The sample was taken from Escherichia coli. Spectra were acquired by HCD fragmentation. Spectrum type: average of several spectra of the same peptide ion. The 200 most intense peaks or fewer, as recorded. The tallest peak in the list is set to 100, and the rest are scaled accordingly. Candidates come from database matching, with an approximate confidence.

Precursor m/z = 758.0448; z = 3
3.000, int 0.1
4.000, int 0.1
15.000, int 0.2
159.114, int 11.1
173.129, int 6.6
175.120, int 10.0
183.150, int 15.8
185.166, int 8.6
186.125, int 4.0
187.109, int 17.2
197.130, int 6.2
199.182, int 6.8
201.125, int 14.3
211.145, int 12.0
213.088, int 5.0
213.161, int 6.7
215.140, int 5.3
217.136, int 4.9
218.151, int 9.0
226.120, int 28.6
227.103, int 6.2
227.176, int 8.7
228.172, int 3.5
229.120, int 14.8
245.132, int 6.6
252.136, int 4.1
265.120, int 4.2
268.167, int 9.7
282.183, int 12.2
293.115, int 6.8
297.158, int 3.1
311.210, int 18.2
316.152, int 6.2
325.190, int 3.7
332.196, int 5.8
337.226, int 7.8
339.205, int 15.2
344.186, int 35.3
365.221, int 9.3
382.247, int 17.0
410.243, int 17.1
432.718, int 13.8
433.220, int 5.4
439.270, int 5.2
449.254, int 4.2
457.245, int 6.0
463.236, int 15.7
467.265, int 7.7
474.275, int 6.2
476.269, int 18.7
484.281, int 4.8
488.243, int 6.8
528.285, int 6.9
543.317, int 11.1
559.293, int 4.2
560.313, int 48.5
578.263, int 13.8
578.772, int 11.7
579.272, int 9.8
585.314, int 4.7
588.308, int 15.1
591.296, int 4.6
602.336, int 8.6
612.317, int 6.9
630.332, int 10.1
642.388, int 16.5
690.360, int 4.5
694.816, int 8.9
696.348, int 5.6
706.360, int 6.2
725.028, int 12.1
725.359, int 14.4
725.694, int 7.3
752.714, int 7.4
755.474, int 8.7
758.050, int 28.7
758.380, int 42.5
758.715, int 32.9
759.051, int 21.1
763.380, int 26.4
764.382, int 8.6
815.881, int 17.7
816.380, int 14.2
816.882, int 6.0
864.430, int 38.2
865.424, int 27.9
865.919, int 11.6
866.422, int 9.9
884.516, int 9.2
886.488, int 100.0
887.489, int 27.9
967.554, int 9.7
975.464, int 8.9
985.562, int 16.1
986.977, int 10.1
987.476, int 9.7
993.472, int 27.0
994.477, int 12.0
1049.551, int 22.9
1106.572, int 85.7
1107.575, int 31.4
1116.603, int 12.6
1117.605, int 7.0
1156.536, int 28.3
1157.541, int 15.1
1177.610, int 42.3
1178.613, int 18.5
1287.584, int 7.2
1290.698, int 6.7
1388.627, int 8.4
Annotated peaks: 159.114 (a2), 187.109 (b2), 201.125 (y2-NH3), 218.151 (y2), 282.183 (b3-H2O), 316.152 (SLD internal), 332.196 (y3), 344.186 (IET internal), 432.718 (y8++), 433.220 (y8++ iso1), 463.236 (y4), 484.281 (b9-H2O++), 543.317 (b5), 578.263 (y5), 578.772 (y10++), 579.272 (y10++ iso1), 642.388 (b6), 694.816 (y12++), 696.348 (b12-NH3++), 706.360 (y6), 725.028 (y19+++), 725.359 (y19+++ iso1), 725.694 (y19+++ iso2), 755.474 (b7), 758.050 (prec+++), 758.380 (prec+++ iso1), 758.715 (prec+++ iso2), 759.051 (prec+++ iso3), 763.380 (y7), 764.382 (y7 iso1), 815.881 (y14++), 816.380 (y14++ iso1), 816.882 (y14++ iso2), 864.430 (y8), 865.424 (y8 iso1), 866.422 (y8 iso2), 884.516 (b8), 967.554 (b9-H2O), 975.464 (y9-H2O), 985.562 (b9), 986.977 (y17++), 987.476 (y17++ iso1), 993.472 (y9), 994.477 (y9 iso1), 1116.603 (b10), 1117.605 (b10 iso1), 1156.536 (y10), 1157.541 (y10 iso1), 1287.584 (y11), 1388.627 (y12)
Interpretation: VSLDKVIETMYETGKDMNAK
Probability correct: 99%
Other contenders: none close
Modifications: none; Chemical formula: C97H162N24O34S2; Species: Escherichia coli